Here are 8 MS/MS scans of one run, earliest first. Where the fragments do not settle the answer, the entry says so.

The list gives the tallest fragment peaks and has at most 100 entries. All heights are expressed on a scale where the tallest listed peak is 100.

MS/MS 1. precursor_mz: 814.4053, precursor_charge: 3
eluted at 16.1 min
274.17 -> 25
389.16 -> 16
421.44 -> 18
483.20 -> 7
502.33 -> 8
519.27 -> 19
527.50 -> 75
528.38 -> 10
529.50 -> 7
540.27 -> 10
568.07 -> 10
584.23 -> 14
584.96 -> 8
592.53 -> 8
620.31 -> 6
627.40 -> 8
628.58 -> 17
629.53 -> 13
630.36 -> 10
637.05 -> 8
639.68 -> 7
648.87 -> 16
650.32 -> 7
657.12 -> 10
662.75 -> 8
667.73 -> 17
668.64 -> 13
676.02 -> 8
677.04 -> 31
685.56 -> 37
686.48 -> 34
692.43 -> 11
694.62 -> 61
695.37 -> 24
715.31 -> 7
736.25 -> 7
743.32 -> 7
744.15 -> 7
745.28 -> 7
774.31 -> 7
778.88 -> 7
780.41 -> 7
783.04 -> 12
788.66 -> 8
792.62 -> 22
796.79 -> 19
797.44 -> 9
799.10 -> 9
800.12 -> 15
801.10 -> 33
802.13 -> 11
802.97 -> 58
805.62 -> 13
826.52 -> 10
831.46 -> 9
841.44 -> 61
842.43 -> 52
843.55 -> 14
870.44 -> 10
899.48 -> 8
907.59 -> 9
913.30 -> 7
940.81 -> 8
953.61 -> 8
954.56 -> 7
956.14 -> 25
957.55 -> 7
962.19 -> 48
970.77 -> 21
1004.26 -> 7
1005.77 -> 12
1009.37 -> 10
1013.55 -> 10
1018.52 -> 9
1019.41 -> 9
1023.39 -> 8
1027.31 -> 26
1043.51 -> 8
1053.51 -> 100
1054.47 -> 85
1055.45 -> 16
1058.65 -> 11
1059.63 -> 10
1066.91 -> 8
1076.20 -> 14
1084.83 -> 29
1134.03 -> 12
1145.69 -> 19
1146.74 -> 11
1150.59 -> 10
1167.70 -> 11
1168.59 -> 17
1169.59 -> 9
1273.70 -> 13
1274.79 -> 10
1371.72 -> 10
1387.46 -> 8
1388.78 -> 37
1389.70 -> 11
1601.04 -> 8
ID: KTTTSPSQNLSQN[Deamidated]PDPNQIDVR, low, 60%; else KTTTSPSQNLSQ[Deamidated]NPDPNQIDVR, very low, 20%; else KTTTSPSQNLSQNPDPN[Deamidated]QIDVR, very low, 15%
Same sequence; the site is what is uncertain.
Fragment assignments under the best match:
mz,ion
274.17,y2
389.16,y3
421.44,y7^2+
502.33,y4
519.27,b5
527.50,y9^2+
584.96,y10^2+
630.36,y5
648.87,y11^2+
692.43,y12^2+
694.62,b13^2+
743.32,b14^2+
801.10,b15^2+
831.46,b8
841.44,y7
913.30,y16^2+
962.19,y17^2+
970.77,b18^2+
1005.77,y18^2+
1027.31,b19^2+
1053.51,y9
1054.47,y9 isotope
1058.65,b10
1084.83,b20^2+
1134.03,b21^2+
1145.69,b11
1146.74,b11 isotope
1168.59,y10
1169.59,y10 isotope
1273.70,b12
1274.79,b12 isotope
1388.78,b13
1389.70,b13 isotope

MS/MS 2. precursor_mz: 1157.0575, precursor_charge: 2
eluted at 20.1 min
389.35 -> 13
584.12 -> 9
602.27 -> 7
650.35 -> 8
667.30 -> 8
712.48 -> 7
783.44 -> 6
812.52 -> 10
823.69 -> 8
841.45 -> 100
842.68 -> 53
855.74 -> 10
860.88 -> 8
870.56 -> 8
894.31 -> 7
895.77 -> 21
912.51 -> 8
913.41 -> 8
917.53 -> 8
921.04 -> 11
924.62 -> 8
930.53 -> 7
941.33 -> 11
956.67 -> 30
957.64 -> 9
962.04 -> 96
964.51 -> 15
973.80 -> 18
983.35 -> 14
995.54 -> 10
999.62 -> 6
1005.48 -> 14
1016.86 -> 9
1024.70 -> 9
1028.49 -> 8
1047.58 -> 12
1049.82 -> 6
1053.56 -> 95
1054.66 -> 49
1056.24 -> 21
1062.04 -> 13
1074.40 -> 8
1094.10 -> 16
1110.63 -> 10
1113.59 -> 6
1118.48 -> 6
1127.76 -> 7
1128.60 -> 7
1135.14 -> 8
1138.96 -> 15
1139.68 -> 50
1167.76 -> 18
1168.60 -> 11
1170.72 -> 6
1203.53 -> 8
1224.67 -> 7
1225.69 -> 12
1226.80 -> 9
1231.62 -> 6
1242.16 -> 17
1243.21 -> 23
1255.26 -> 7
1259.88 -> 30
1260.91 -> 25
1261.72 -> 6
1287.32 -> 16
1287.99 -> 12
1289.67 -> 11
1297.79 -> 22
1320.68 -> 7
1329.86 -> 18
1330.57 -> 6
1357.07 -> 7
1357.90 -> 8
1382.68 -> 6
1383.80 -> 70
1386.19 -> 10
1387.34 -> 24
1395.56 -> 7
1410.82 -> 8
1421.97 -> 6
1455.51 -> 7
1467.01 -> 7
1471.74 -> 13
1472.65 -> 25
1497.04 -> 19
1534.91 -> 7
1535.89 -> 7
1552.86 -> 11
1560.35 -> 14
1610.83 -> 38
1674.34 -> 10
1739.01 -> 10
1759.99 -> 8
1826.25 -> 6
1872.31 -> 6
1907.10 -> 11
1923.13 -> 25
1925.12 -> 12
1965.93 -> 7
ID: TTTSPSQNLSQ[Deamidated]NPDPNQIDVR, low, 55%; else TTTSPSQNLSQN[Deamidated]PDPNQIDVR, low, 40%
Same sequence; the site is what is uncertain.
Fragment assignments under the best match:
mz,ion
389.35,y3
823.69,y7-H2O
841.45,y7
912.51,b9-H2O
930.53,b9
956.67,y8
957.64,y8 isotope
962.04,y17^2+
999.62,b10-H2O
1053.56,y9
1054.66,y9 isotope
1056.24,y19^2+
1128.60,b11-H2O
1167.76,y10
1168.60,y10 isotope
1357.90,b13
1383.80,y12
1472.65,b14
1497.04,y13
1552.86,b15-NH3
1610.83,y14
1739.01,y15
1907.10,b18-H2O
1923.13,y17
1925.12,b18

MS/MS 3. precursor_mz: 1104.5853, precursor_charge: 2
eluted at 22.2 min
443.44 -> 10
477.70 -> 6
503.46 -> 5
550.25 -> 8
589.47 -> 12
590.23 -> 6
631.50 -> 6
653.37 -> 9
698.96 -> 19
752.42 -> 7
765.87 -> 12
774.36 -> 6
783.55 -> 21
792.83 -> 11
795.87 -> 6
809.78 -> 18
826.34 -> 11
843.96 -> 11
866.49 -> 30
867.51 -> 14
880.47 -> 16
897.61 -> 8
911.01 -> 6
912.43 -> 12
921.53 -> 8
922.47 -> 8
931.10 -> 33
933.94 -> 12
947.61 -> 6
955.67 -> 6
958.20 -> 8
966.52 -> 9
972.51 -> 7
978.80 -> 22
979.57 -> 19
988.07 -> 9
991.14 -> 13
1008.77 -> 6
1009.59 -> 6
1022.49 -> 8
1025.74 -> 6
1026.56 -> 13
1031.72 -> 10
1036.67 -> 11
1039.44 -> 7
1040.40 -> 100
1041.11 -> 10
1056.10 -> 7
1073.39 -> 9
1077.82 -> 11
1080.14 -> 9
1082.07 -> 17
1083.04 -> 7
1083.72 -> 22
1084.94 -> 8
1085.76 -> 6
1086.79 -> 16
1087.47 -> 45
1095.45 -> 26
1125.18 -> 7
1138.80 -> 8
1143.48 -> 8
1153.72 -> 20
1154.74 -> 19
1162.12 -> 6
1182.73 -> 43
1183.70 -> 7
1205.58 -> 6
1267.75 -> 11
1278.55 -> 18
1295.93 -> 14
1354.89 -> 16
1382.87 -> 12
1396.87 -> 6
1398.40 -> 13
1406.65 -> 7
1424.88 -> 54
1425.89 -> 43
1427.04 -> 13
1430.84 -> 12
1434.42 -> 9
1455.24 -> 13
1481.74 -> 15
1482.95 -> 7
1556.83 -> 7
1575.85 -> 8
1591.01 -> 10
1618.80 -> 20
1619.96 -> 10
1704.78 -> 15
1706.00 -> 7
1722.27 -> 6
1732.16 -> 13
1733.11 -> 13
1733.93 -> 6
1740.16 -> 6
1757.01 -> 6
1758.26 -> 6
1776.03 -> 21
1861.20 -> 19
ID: RFEGYVTTEVLEGHLKNSK picked at isotope +1, fairly high, 95%
Elemental formula: C98H155N27O31
Intensity explained: 25%
Backbone bonds with an ion: 9 of 18
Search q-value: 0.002
Order not fixed by the main ion series: R1-Y5, T8-E9, L15-K19
Fragment assignments:
mz,ion
589.47,y5
653.37,b5
752.42,b6
783.55,y7
1008.77,y9-NH3
1025.74,y9
1083.72,b9
1095.45,prec-H2O^2+
1182.73,b10
1183.70,b10 isotope
1295.93,b11
1354.89,y12
1396.87,a12
1424.88,b12
1425.89,b12 isotope
1481.74,b13
1618.80,b14
1619.96,b14 isotope
1757.01,y16-H2O

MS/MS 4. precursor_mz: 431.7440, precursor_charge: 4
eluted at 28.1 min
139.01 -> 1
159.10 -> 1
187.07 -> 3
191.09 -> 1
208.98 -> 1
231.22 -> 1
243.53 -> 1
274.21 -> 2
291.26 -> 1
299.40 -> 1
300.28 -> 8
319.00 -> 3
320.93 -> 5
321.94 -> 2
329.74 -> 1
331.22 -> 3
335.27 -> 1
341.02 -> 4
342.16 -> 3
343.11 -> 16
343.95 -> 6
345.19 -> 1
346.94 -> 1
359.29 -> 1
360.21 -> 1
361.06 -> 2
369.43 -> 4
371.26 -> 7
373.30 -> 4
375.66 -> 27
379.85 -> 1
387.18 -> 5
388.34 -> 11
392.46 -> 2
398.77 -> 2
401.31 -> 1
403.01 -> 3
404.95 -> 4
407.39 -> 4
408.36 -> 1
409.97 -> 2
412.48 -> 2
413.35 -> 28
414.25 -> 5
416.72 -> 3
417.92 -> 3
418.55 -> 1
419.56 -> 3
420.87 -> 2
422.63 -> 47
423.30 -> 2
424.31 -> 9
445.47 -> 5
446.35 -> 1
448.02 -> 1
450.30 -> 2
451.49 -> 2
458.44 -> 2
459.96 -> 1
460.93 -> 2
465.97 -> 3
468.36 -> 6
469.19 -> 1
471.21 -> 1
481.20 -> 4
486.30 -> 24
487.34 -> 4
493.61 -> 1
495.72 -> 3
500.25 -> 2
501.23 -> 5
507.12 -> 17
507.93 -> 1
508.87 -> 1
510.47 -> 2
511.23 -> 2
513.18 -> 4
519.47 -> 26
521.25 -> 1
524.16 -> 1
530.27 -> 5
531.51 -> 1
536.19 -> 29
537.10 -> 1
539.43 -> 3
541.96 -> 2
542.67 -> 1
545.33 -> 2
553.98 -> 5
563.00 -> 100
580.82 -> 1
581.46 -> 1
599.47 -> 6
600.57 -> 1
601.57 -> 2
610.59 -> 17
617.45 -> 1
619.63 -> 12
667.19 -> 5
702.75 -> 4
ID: VSDALLSFDFGPKKAK picked at isotope +1, high, 99%
Elemental formula: C80H127N19O23
Intensity explained: 48%
Backbone bonds with an ion: 6 of 15
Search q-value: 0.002
Order not fixed by the main ion series: V1-S2, D3-A4, F8-D9, F10-K16
Fragment assignments:
mz,ion
187.07,b2
274.21,a3
373.30,b4
375.66,y10^3+
388.34,y7^2+
413.35,y11^3+
486.30,b5
487.34,b5 isotope
507.12,y14-H2O^3+
519.47,y9^2+
563.00,y10^2+
599.47,b6
600.57,b6 isotope
610.59,y11-H2O^2+ or y6-H2O
619.63,y11^2+

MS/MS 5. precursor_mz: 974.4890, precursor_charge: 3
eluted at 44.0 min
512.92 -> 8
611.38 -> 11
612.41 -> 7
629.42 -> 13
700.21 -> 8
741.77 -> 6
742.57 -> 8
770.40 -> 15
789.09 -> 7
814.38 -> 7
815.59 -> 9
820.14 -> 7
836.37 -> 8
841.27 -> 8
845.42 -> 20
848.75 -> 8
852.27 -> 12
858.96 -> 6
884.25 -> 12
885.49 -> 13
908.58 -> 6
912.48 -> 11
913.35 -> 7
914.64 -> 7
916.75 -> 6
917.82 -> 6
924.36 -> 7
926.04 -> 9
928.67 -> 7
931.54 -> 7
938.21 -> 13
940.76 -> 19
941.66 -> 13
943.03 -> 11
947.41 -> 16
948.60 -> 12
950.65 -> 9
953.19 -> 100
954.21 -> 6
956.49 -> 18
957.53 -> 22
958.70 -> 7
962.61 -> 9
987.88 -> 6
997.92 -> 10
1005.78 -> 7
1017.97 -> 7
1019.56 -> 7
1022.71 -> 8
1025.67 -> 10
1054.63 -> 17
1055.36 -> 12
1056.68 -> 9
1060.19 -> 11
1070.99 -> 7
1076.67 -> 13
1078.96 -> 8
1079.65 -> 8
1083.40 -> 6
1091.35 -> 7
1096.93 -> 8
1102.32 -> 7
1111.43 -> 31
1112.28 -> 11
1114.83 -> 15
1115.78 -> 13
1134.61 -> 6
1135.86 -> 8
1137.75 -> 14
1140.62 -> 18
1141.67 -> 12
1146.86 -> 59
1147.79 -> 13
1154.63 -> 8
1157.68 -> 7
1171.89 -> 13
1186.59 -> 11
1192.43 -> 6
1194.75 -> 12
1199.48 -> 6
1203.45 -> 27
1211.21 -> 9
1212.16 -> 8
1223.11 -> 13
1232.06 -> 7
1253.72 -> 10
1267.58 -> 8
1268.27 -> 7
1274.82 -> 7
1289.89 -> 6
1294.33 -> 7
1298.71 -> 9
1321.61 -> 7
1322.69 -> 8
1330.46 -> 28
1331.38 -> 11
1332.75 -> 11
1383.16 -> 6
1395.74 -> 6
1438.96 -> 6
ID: ANSDKIALNN[Deamidated]IGAVTNALDLMM[Oxidation]EKDSR, very low, 25%; else ANSDKIALN[Deamidated]NIGAVTNALDLMM[Oxidation]EKDSR, very low, 20%; else ANSDKIALNNIGAVTN[Deamidated]ALDLMM[Oxidation]EKDSR, very low, 20%; else ANSDKIALN[Deamidated]NIGAVTNALDLM[Oxidation]MEKDSR, very low, 20%; else something else, very low, 15%
Same sequence; the site is what is uncertain.
Fragment assignments under the best match:
mz,ion
611.38,b6-H2O
629.42,b6
742.57,b15^2+
770.40,y13^2+
820.14,y14^2+
912.48,y7
913.35,y7 isotope
997.92,y18^2+
1055.36,y19^2+
1111.43,y20^2+
1140.62,y9
1141.67,y9 isotope
1146.86,y21^2+
1194.75,y22-H2O^2+ or b12-H2O
1253.72,y10
1267.58,y23^2+

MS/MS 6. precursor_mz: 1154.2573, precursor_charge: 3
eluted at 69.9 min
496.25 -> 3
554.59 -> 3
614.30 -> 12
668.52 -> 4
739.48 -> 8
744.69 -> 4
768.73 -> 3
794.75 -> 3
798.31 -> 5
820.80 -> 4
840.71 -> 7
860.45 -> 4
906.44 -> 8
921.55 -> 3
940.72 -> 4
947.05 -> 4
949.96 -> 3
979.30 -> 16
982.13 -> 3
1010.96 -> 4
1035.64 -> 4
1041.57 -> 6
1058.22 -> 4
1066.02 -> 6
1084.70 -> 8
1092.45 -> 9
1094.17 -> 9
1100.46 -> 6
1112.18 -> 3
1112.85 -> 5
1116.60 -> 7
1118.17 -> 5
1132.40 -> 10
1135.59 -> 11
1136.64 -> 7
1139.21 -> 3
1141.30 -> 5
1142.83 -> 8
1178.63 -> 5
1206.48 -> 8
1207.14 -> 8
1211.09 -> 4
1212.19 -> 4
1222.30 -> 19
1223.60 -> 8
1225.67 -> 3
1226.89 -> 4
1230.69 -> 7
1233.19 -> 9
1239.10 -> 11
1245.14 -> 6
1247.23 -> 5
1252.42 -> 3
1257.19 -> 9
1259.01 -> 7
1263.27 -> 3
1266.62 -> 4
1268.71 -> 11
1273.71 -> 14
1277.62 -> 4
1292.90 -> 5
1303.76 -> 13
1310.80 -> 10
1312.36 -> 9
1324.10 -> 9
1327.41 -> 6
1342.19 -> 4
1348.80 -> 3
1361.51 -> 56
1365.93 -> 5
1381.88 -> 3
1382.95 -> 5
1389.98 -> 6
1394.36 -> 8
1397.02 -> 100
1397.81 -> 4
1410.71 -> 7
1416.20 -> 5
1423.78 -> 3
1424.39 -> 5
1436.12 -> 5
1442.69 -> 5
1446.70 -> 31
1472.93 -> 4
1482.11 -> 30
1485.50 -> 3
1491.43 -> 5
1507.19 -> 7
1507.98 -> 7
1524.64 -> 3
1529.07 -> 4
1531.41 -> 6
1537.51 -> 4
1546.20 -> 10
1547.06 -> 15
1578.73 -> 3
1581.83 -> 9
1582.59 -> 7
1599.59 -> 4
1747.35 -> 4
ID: LALAEAVADYDEEIFNN[Deamidated]LLEEKEILPEQLK, low, 60%; else LALAEAVADYDEEIFN[Deamidated]NLLEEKEILPEQLK, very low, 35%
Same sequence; the site is what is uncertain.
Fragment assignments under the best match:
mz,ion
614.30,y5
739.48,b8
906.44,y15^2+
979.30,y16^2+
1132.40,b11
1361.51,y22^2+
1397.02,y23^2+
1424.39,b25^2+
1446.70,y24^2+
1482.11,y25^2+
1547.06,y26^2+
1581.83,y13

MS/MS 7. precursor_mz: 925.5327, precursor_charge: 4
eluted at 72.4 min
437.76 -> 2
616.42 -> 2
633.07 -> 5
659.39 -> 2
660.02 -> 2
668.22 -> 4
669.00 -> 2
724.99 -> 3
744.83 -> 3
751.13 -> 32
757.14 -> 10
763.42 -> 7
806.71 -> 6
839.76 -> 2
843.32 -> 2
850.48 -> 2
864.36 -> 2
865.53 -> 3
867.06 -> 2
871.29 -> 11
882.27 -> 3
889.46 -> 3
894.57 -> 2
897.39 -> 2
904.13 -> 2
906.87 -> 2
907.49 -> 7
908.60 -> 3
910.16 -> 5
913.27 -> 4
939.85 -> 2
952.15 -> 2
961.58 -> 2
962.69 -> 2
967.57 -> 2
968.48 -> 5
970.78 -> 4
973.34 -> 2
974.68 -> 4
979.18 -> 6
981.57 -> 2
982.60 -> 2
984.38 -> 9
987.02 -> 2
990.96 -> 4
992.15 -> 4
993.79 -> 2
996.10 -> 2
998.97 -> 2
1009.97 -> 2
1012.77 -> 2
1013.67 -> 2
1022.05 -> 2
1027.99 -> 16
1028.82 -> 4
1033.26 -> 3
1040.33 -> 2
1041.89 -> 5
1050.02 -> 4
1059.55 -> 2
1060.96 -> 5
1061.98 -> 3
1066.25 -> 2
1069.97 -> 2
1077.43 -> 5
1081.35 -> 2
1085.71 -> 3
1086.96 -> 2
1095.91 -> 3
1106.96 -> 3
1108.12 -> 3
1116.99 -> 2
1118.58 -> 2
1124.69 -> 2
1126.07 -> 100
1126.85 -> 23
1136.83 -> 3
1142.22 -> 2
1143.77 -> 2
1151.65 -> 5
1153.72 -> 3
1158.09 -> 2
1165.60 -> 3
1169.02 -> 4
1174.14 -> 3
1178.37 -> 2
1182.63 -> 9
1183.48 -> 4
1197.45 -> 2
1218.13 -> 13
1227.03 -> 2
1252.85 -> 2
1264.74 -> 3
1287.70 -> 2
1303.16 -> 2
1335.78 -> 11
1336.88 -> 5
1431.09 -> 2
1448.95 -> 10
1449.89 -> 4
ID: VGMSQLFTTEGIAIPVSIIEVPEN[Deamidated]IVTKIITKEK, fairly high, 85%; else something else, very low, 15%
Elemental formula: C168H284N38O52S
Intensity explained: 45%
Backbone bonds with an ion: 8 of 33
Order not fixed by the main ion series: V1-L6, T8-G11, P15-V16, I18-K34
Fragment assignments:
mz,ion
616.42,b6
751.13,y20^3+
763.42,b7
984.38,y17^2+
1027.99,y18^2+
1126.07,y20^2+
1151.65,b11
1182.63,y21^2+
1218.13,y22^2+
1264.74,b12
1335.78,b13
1336.88,b13 isotope
1448.95,b14
1449.89,b14 isotope

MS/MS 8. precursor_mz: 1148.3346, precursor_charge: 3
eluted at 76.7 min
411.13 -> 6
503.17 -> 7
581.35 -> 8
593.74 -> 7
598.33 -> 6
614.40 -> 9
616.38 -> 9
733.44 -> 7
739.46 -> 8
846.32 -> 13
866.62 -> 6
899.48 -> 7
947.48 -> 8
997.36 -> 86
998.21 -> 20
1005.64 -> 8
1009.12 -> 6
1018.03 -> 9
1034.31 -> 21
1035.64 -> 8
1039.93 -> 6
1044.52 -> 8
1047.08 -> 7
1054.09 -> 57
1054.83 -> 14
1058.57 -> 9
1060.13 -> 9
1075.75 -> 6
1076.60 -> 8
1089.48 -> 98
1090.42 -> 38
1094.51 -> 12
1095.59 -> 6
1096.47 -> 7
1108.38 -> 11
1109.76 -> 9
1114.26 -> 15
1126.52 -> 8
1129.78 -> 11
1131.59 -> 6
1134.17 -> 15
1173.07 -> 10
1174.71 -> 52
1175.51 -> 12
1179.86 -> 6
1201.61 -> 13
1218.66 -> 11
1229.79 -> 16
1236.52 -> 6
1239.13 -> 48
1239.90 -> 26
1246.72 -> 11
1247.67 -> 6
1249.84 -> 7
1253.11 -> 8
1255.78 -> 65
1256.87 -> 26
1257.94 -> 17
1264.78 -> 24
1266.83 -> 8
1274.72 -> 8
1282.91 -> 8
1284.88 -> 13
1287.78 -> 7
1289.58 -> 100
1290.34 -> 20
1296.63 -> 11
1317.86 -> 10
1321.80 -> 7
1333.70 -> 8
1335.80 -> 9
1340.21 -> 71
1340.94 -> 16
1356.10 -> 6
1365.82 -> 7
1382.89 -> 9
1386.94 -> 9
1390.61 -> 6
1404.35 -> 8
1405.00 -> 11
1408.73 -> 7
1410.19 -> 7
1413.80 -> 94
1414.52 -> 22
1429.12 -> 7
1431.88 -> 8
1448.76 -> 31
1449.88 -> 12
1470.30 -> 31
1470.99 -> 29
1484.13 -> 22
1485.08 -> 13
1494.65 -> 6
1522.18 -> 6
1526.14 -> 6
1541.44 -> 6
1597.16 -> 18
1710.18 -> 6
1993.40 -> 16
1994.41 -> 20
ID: VGMSQLFTTEGIAIPVSIIEVPEN[Deamidated]IVTKIITK picked at isotope +1, fairly high, 90%
Elemental formula: C157H265N35O48S
Intensity explained: 49%
Backbone bonds with an ion: 12 of 31
Order not fixed by the main ion series: V1-Q5, G11-I12, P15-S17, I18-E20, V21-I29, I30-K32
Fragment assignments:
mz,ion
503.17,b5
598.33,b6-H2O
616.38,b6
866.62,b17^2+
947.48,b9-H2O
997.36,y18^2+
1044.52,b20^2+
1054.09,y19^2+
1076.60,b10-H2O
1089.48,y20^2+
1094.51,b10
1095.59,b10 isotope
1174.71,y22^2+
1239.13,y23^2+
1246.72,b12-H2O
1264.78,b12
1289.58,y24^2+
1317.86,b13-H2O
1335.80,b13
1340.21,y25^2+
1356.10,y12
1405.00,y26-H2O^2+
1413.80,y26^2+
1431.88,b14-NH3
1448.76,b14
1449.88,b14 isotope
1470.30,y27^2+
1541.44,b29^2+

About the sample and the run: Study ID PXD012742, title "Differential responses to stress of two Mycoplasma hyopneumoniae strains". The study's record names Mesomycoplasma hyopneumoniae J and Mesomycoplasma hyopneumoniae 7448. The study compares proteome responses to heat and oxidative stress between a pathogenic (7448) and a non-pathogenic (J) strain of Mycoplasma hyopneumoniae. Cultures of each strain were grown under control or stress conditions, with biological replicates each analysed twice by LC-MS/MS. Protein extracts TCA-acetone precipitated, urea solubilised, reduced, alkylated, trypsin digested, HLB desalted; nanoLC on PepMap C18 with Orbitrap Elite data-dependent top-15 MS/MS, two technical replicates per biological replicate. Experimental condition: strain: 7448; treatment: control (no stress). The protease used was trypsin. Instrument used: LTQ Orbitrap Elite. Fragmentation used: CID. Fragment masses are of low resolution, good to about 0.5 m/z.